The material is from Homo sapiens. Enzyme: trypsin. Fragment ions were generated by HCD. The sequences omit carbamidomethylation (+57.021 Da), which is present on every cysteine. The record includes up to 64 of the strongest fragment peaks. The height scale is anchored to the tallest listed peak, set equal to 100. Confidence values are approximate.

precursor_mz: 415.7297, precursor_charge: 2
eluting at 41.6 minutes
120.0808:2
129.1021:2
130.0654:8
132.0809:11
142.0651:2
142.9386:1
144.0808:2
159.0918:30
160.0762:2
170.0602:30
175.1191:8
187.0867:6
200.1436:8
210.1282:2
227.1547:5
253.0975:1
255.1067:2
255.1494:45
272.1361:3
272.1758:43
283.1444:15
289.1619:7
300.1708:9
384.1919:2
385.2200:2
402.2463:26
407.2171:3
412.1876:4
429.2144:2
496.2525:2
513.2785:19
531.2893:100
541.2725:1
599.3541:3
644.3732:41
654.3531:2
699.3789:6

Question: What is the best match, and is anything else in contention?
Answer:
- WLELNR: high

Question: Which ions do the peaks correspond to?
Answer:
y4: 531.29
a2: 272.18
y5: 644.37
W immonium: 159.09
y3: 402.25
y4-H2O: 513.28
b2: 300.17
y1: 175.12
y2: 289.16
p-NH3^2: 407.22
y2-NH3: 272.14
b3: 429.21
y3-NH3: 385.22

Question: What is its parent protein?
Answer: Protein SFI1 homolog (SFI1, A8K8P3), residues 1183 to 1188.

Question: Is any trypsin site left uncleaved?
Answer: No site was missed.